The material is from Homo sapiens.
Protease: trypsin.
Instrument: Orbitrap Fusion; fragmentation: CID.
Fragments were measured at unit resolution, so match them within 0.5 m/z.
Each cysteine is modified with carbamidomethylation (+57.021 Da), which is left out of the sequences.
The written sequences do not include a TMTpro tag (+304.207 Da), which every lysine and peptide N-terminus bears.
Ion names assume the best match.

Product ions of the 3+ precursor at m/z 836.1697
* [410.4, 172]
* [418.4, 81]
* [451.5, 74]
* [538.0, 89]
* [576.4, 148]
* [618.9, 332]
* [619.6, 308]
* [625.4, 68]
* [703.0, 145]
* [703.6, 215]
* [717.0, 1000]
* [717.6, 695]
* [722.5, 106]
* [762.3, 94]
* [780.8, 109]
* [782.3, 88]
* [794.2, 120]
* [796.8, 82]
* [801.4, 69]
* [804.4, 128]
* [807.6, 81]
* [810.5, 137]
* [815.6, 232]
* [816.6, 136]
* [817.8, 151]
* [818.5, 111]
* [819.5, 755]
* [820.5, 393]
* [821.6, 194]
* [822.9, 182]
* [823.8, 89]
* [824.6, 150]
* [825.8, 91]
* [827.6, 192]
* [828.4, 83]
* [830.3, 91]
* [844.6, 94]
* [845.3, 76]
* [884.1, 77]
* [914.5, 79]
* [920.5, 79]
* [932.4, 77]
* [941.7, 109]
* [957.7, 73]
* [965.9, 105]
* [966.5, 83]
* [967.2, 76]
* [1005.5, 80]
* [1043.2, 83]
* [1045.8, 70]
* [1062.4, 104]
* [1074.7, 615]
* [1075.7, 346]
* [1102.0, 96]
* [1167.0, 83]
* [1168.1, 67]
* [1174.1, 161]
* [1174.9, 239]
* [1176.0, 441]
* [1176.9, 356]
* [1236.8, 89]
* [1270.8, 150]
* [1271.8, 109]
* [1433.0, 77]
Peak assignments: 410.4: y5 2+ | 418.4: b1 | 451.5: y1 | 538.0: y8 2+ | 576.4: b3 | 618.9: b6 2+ | 625.4: y3 | 717.0: b8 2+ | 722.5: y4 | 794.2: b10 2+ | 804.4: b5 | 819.5: y5 | 820.5: y5 13C | 830.3: prec-H2O 3+ | 844.6: b11 2+ | 884.1: b12-H2O 2+ | 920.5: y6 | 941.7: b13 2+ | 966.5: y13 2+ | 1074.7: y8 | 1075.7: y8 13C | 1236.8: b6 | 1270.8: y10 | 1271.8: y10 13C | 1433.0: b8
Match: LASPMKPVPGTPPSSK
Est. probability: 99%
Backbone bonds with an ion: 10 of 15
Protein match: Mediator of RNA polymerase II transcription subunit 1 (MED1, Q15648)
Taxon: Homo sapiens
Observed mass: 2505.487 Da